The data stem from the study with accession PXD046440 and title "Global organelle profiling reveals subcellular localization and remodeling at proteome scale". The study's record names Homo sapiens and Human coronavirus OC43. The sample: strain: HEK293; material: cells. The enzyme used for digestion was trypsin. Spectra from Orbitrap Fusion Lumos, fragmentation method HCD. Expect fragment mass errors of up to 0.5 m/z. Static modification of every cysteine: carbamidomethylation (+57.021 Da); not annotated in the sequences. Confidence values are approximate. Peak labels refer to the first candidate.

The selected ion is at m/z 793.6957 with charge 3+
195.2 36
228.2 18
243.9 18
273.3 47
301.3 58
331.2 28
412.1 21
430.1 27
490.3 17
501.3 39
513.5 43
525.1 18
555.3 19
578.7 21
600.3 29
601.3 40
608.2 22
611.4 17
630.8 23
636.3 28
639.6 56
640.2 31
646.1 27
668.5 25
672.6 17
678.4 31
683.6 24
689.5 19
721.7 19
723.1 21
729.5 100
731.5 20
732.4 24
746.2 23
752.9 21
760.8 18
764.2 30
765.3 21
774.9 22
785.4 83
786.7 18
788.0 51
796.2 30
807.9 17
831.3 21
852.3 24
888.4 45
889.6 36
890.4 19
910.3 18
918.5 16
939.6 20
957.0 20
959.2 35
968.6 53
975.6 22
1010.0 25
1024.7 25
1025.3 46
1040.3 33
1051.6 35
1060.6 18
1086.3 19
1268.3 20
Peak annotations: a2 273.3, y3 331.2, b3-H2O 412.1, b3 430.1, b4 501.3, y10++ 513.5, b5 600.3, b18+++ 608.2, b19+++ 646.1, b14++ 746.2, y16++ 764.2, b15++ 774.9, parent-H2O+++ 788.0, y8 831.3, b7 852.3, y9 888.4, b19++ 968.6, y20++ 975.6, b20++ or y10 1025.3, y21++ 1040.3, b21-H2O++ 1051.6, b21++ 1060.6
Candidate sequences:
#1 HYEAVHDAGN(+0.98)DSGHGGESNLALK (more likely than not, 70%)
#2 HYEAVHDAGNDSGHGGESNLALK isolated at M+1 (less likely, 15%)
Either deamidation, or the instrument picked a heavier isotope.
Measured neutral mass: 2378.065 Da